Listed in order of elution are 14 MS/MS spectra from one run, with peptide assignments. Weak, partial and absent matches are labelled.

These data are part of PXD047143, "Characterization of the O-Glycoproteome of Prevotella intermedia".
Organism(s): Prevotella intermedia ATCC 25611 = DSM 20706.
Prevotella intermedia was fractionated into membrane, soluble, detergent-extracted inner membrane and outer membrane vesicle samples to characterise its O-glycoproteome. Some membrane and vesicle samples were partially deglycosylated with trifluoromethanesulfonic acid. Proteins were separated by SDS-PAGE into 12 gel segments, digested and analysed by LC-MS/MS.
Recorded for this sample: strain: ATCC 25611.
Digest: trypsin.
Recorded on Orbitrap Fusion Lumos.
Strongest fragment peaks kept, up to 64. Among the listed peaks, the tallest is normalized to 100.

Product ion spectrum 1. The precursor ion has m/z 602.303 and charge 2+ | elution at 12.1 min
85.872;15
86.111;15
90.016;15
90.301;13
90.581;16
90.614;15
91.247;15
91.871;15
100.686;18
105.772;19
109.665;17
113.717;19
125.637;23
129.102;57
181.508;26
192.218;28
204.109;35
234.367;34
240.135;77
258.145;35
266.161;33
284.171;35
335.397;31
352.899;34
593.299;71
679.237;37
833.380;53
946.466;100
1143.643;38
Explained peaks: y1-H2O at 129.102 | b2-H2O at 240.135 | b2 at 258.145 | y2-H2O at 266.161 | y2 at 284.171 | precursor-H2O 2+ at 593.299 | y6 at 833.380 | y7 at 946.466
Call: EKLEEYQHK
Confidence: fairly confident
Chemical formula: C53H82N14O18
Bonds covered: 3 of 8

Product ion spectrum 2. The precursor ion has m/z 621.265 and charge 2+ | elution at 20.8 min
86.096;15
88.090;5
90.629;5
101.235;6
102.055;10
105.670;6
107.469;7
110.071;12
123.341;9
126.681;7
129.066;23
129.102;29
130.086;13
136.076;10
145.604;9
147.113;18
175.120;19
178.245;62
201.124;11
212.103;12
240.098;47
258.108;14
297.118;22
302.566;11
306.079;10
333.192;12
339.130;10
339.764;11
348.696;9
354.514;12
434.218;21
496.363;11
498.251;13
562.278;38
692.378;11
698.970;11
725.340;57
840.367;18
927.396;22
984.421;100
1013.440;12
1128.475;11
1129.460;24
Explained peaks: a1 at 102.055 | immonium Y at 136.076 | y1 at 175.120 | b2-H2O at 240.098 | b2 at 258.108 | b3-H2O at 297.118 | y3 at 434.218 | y4 at 562.278 | y5 at 725.340 | y6 at 840.367 | y7 at 927.396 | y8 at 984.421
Call: EQGSDYQQMR
Confidence: confident
Chemical formula: C49H76N16O20S
Bonds covered: 7 of 9

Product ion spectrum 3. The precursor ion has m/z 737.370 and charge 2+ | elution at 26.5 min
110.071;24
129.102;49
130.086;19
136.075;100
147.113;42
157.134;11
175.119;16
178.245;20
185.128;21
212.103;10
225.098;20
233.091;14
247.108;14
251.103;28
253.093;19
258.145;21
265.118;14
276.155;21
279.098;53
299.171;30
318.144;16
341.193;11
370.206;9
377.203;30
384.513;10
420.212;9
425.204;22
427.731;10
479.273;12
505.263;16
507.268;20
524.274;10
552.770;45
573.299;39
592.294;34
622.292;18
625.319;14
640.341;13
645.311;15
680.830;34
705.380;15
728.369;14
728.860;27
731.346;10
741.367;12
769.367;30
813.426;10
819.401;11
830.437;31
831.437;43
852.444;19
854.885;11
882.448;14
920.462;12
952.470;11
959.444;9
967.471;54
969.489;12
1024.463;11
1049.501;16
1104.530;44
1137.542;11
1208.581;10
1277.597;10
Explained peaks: immonium H at 110.071 | y1-H2O at 129.102 | y1-NH3 at 130.086 | y1 at 147.113 | a2 at 157.134 | b2 at 185.128 | int(HD-CO) at 225.098 | int(HD) at 253.093 | y2-H2O at 258.145 | y2 at 276.155 | b3 at 299.171 | b4 at 370.206 | y3 at 377.203 | a5 at 479.273 | y4 at 505.263 | b5 at 507.268 | y9 2+ at 552.770 | y5 at 592.294 | b6 at 622.292 | y11 2+ at 645.311 | y12 2+ at 680.830 | y6 at 705.380 | precursor-H2O 2+ at 728.369 | precursor-NH3 2+ at 728.860 | a7 at 741.367 | b7 at 769.367 | y7 at 852.444 | b8 at 882.448 | y8 at 967.471 | b9 at 969.489 | y9 at 1104.530
Call: IANAHDFISQTEK
Confidence: confident
Chemical formula: C64H100N18O22
Bonds covered: 12 of 12

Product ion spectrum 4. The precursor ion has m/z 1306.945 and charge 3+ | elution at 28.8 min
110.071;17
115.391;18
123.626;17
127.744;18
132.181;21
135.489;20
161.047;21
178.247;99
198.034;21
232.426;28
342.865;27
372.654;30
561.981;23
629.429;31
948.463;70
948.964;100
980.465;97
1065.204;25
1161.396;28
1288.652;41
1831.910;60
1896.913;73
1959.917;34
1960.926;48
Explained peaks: precursor 2+ at 1959.917
Call: NETLLYQVDDDNLDRLLDAVGEIIC[Carbamidomethyl]DMNAAEPNK[Acetyl]
Confidence: tentative

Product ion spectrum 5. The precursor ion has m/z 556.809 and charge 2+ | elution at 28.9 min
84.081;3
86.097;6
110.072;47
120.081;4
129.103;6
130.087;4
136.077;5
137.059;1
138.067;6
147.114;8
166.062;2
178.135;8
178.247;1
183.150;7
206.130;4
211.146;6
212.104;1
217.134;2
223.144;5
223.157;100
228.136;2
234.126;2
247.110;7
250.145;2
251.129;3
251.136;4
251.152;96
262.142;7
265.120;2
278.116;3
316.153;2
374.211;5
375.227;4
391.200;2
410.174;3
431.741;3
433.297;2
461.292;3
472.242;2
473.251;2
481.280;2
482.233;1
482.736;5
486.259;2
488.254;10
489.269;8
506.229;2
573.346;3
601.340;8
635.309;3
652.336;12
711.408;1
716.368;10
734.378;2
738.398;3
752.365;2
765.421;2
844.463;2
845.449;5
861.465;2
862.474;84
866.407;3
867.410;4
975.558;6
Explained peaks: immonium K-NH3 at 84.081 | immonium L/I at 86.097 | immonium H at 110.072 | y1-H2O at 129.103 | y1-NH3 at 130.087 | immonium Y at 136.077 | y1 at 147.114 | int(LP-CO) at 183.150 | int(LP) at 211.146 | a2 at 223.157 | int(NL) at 228.136 | b2 at 251.152 | y2 at 262.142 | int(YN) at 278.116 | y6-H2O 2+ at 374.211 | y3 at 375.227 | int(IYN) at 391.200 | y7 2+ at 431.741 | a4 at 433.297 | b4 at 461.292 | y4-NH3 at 472.242 | int(PIYN) at 488.254 | y4 at 489.269 | int(YNLD) at 506.229 | int(PIYNL) at 601.340 | y5-NH3 at 635.309 | y5 at 652.336 | int(PIYNLD) at 716.368 | b6 at 738.398 | y6 at 765.421 | y7-H2O at 844.463 | y7-NH3 at 845.449 | y7 at 862.474 | y8 at 975.558
Call: HLPIYNLDK
Confidence: confident
Chemical formula: C52H81N13O14
Bonds covered: 8 of 8

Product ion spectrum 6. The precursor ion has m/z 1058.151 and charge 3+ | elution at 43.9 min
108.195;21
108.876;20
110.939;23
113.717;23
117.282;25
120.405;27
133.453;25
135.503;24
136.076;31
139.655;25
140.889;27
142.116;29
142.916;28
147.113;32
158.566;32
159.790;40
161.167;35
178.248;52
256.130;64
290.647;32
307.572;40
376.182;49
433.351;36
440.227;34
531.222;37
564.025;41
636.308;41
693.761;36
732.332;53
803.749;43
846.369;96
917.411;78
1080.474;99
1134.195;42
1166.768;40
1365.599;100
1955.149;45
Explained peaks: immonium Y at 136.076 | y1 at 147.113 | int(SPA) at 256.130 | y3 at 376.182 | int(PASQM[Oxidation]) at 531.222 | y6 at 732.332 | y7 at 846.369 | y8 at 917.411 | y9 at 1080.474 | y12 at 1365.599
Call: FSTSNDQIISPASQM[Oxidation]ALGDIYANNNQNDK
Confidence: fairly confident
Chemical formula: C132H206N38O51S
Bonds covered: 7 of 28

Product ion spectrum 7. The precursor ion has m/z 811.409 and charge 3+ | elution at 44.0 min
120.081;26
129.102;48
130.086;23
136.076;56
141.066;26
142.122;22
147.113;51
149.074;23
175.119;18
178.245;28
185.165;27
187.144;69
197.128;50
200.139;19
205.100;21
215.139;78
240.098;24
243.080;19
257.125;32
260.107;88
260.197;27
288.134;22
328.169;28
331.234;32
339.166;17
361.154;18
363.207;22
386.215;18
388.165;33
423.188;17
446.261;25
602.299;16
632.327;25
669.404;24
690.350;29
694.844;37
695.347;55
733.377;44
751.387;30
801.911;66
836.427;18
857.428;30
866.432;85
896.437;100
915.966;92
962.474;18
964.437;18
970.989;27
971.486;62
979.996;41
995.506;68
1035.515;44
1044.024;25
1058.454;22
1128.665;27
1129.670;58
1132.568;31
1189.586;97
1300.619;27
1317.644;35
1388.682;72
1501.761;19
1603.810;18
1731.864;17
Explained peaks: y1-H2O at 129.102 | y1-NH3 at 130.086 | immonium Y at 136.076 | y1 at 147.113 | a2 at 187.144 | b2-H2O at 197.128 | b2 at 215.139 | int(QQ) at 257.125 | int(MQ) at 260.107 | y2 at 260.197 | b3-H2O at 328.169 | y3 at 331.234 | int(TMQ) at 361.154 | int(MQQ) at 388.165 | y4 at 446.261 | b5 at 602.299 | y6 at 632.327 | y13 2+ at 694.844 | y13 2+ iso1 at 695.347 | y7 at 733.377 | y14 2+ at 751.387 | y15 2+ at 801.911 | y16-H2O 2+ at 857.428 | y16 2+ at 866.432 | y8 at 896.437 | y17 2+ at 915.966 | y18-H2O 2+ at 970.989 | y18-NH3 2+ at 971.486 | y18 2+ at 979.996 | y9 at 995.506 | y19-NH3 2+ at 1035.515 | y19 2+ at 1044.024 | y10 at 1132.568 | y11 at 1189.586 | y12-NH3 at 1300.619 | y12 at 1317.644 | y13 at 1388.682 | y14 at 1501.761 | y16 at 1731.864
Call: LTMQQVETIAQGHVYTGEDALK
Confidence: confident
Chemical formula: C105H170N28O36S
Bonds covered: 19 of 21

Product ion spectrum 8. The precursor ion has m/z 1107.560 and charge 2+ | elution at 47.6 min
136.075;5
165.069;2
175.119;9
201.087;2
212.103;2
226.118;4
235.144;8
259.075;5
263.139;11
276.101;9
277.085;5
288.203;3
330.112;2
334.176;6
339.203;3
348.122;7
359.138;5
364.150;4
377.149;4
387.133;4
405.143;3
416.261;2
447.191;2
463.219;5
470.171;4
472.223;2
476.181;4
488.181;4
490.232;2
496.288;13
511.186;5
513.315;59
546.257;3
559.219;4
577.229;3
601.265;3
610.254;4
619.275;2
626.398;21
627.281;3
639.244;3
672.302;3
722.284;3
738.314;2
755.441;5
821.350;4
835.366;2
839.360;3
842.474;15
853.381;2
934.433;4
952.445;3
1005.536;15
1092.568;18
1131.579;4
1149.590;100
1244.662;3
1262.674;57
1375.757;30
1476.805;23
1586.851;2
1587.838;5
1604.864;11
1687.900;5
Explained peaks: immonium Y at 136.075 | y1 at 175.119 | int(AE) at 201.087 | int(PQ) at 226.118 | a2 at 235.144 | int(EM[Oxidation]-H2O) at 259.075 | b2 at 263.139 | int(M[Oxidation]Q) at 276.101 | int(EM[Oxidation]) at 277.085 | y2 at 288.203 | int(AEM[Oxidation]-H2O) at 330.112 | b3 at 334.176 | int(LPQ) at 339.203 | int(AEM[Oxidation]) at 348.122 | int(M[Oxidation]QT-H2O) at 359.138 | int(YAE) at 364.150 | int(M[Oxidation]QT) at 377.149 | int(EM[Oxidation]Q-H2O) at 387.133 | int(EM[Oxidation]Q) at 405.143 | y3 at 416.261 | b4 at 463.219 | int(AEM[Oxidation]Q) at 476.181 | int(M[Oxidation]QTL) at 490.232 | y4-NH3 at 496.288 | int(YAEM[Oxidation]) at 511.186 | y4 at 513.315 | b5-CH4SO at 546.257 | b5 at 610.254 | y5 at 626.398 | b6 at 738.314 | y6 at 755.441 | b7-H2O at 821.350 | b7 at 839.360 | y7 at 842.474 | b8-H2O at 934.433 | b8 at 952.445 | y8 at 1005.536 | y9 at 1092.568 | y10-H2O at 1131.579 | y10 at 1149.590 | y11-H2O at 1244.662 | y11 at 1262.674 | y12 at 1375.757 | y13 at 1476.805 | y14-H2O at 1586.851 | y14-NH3 at 1587.838 | y14 at 1604.864 | y15-CH4SO at 1687.900
Call: VYAEM[Oxidation]QTLLGSYSELPQLR
Confidence: confident
Chemical formula: C98H156N24O32S
Bonds covered: 17 of 18
From protein: ATP synthase subunit delta (atpH, A0A2D3NAJ8)
Protein positions: 27-45

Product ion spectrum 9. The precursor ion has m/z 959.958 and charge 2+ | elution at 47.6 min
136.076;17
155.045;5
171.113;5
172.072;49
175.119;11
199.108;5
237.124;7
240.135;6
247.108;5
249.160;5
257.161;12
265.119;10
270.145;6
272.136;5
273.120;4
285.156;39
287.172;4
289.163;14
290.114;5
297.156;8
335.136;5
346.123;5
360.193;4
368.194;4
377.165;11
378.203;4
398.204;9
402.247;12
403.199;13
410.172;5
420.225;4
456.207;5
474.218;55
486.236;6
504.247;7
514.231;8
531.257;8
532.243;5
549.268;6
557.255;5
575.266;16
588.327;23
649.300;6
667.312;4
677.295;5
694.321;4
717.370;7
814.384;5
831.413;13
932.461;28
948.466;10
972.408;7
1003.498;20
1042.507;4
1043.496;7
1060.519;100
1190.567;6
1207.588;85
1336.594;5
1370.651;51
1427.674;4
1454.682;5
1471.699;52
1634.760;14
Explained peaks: immonium Y at 136.076 | b2-NH3 at 155.045 | b2 at 172.072 | y1 at 175.119 | int(YT-CO) at 237.124 | int(YT-H2O) at 247.108 | a3 at 257.161 | int(YT) at 265.119 | y2-NH3 at 272.136 | b3 at 285.156 | y2 at 289.163 | int(LYT-H2O) at 360.193 | int(LYT) at 378.203 | y3 at 402.247 | b5-H2O at 531.257 | b5-NH3 at 532.243 | b5 at 549.268 | y4 at 588.327 | b6-H2O at 694.321 | y5 at 717.370 | y6-NH3 at 814.384 | y6 at 831.413 | y7 at 932.461 | y8 at 1003.498 | y9-H2O at 1042.507 | y9-NH3 at 1043.496 | y9 at 1060.519 | y10-NH3 at 1190.567 | y10 at 1207.588 | y11 at 1370.651 | y12-NH3 at 1454.682 | y12 at 1471.699 | y13 at 1634.760
Call: GNLYTYFGATNEWINR
Confidence: confident
Chemical formula: C88H123N23O26
Bonds covered: 14 of 15

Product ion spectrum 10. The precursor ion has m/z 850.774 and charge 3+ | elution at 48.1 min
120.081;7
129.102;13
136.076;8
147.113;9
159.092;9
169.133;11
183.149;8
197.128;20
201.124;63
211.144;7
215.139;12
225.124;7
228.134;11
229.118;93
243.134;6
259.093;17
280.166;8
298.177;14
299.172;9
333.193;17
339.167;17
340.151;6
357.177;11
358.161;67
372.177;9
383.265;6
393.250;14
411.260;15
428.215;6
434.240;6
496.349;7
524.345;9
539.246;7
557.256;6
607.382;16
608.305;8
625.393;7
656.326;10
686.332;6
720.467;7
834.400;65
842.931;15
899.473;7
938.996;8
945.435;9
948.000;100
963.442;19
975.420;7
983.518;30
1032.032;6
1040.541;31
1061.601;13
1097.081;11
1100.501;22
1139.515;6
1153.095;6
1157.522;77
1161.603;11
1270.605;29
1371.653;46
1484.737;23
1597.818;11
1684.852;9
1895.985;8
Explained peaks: y1-H2O at 129.102 | y1 at 147.113 | immonium W at 159.092 | int(PL-CO) at 183.149 | int(LT-H2O) at 197.128 | a2 at 201.124 | int(PL) at 211.144 | int(LT) at 215.139 | int(EL-H2O) at 225.124 | int(LN) at 228.134 | b2 at 229.118 | int(EL) at 243.134 | int(EE) at 259.093 | int(PLS-H2O) at 280.166 | int(PLS) at 298.177 | int(LNA) at 299.172 | y2 at 333.193 | int(ELN-H2O) at 339.167 | b3-H2O at 340.151 | int(ELN) at 357.177 | b3 at 358.161 | int(EEL) at 372.177 | int(PLSL) at 411.260 | int(ELNA) at 428.215 | y3 at 434.240 | int(PLSLL) at 524.345 | y5 at 608.305 | int(PLSLLT) at 625.393 | b6 at 656.326 | y12 2+ at 686.332 | y7 at 834.400 | y15 2+ at 842.931 | y16 2+ at 899.473 | y17-H2O 2+ at 938.996 | y8-H2O at 945.435 | y17 2+ at 948.000 | y8 at 963.442 | y18 2+ at 983.518 | y19-NH3 2+ at 1032.032 | y19 2+ at 1040.541 | y20 2+ at 1097.081 | y9 at 1100.501 | y10-H2O at 1139.515 | y21-NH3 2+ at 1153.095 | y10 at 1157.522 | y21 2+ at 1161.603 | y11 at 1270.605 | y12 at 1371.653 | y13 at 1484.737 | y14 at 1597.818 | y15 at 1684.852
Call: VEELNAPLSLLTIGHEPESSTWK
Confidence: confident
Chemical formula: C114H180N28O38
Bonds covered: 19 of 22
From protein: Triosephosphate isomerase (tpiA, A0A2M8TS90)
Protein positions: 370-392

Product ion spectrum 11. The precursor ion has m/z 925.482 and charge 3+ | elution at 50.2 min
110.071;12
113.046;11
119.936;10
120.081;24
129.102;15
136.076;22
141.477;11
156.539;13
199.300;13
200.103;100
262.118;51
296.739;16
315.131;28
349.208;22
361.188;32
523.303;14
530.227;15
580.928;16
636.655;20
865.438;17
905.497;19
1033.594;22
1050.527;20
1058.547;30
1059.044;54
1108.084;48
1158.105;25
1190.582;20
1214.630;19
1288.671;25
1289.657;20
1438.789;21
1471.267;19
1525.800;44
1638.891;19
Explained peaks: immonium F at 120.081 | y1-H2O at 129.102 | immonium Y at 136.076 | b2 at 200.103 | int(FN) at 262.118 | int(NEA) at 315.131 | y3 at 349.208 | int(FNV) at 361.188 | y8 at 905.497 | y9 at 1033.594 | y18 2+ at 1058.547 | y18 2+ iso1 at 1059.044 | y19 2+ at 1108.084 | y21 2+ at 1214.630 | y12 at 1438.789 | y13 at 1525.800 | y14 at 1638.891
Call: AQFNVVYNEAISYLEKAKELDTTK
Confidence: fairly confident
Chemical formula: C125H196N30O41
Bonds covered: 10 of 23

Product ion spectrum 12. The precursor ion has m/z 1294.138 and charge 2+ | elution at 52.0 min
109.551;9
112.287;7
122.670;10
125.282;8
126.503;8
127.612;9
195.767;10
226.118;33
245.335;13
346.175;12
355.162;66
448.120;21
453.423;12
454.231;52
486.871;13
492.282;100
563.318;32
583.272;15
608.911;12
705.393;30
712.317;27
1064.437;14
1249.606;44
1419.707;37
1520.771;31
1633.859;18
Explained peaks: int(PQ) at 226.118 | int(PTF) at 346.175 | int(PQE) at 355.162 | int(PQEV) at 454.231 | y4 at 492.282 | y5 at 563.318 | int(PQEVE) at 583.272 | y7 at 705.393 | int(PQEVEE) at 712.317 | y12 at 1249.606 | y14 at 1419.707 | y15 at 1520.771
Call: EIPQEVEELTGITNDDVAAAPTFK
Confidence: fairly confident
Chemical formula: C113H179N27O42
Bonds covered: 6 of 23

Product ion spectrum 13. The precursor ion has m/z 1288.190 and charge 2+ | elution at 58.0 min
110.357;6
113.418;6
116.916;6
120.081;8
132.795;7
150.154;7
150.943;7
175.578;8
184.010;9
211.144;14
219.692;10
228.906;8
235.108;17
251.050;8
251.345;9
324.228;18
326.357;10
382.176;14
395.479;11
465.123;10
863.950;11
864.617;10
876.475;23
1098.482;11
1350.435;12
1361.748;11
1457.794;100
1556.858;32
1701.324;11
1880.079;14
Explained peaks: immonium F at 120.081 | int(PL) at 211.144 | b2 at 235.108 | int(PLL) at 324.228 | b3 at 382.176 | y7 at 876.475 | y12 at 1457.794 | y13 at 1556.858 | y16 at 1880.079
Call: SFFAQDPLLVPNELKPLC[Carbamidomethyl]ALFR
Confidence: fairly confident
Chemical formula: C121H187N29O31S
Bonds covered: 6 of 21

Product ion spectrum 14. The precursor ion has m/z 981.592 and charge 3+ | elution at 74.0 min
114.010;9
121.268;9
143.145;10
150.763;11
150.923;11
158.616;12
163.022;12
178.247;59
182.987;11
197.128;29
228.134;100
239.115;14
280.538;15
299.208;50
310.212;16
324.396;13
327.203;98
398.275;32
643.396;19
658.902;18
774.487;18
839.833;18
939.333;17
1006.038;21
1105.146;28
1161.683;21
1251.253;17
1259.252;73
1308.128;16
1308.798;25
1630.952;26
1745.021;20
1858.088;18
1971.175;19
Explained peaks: b3 at 228.134 | a4 at 299.208 | int(PVI) at 310.212 | b4 at 327.203 | y22 2+ at 1259.252 | y23 2+ at 1308.798 | y14 at 1630.952
Call: GGIVVPVIHTLLLTVLAMSIERWLALK
Confidence: tentative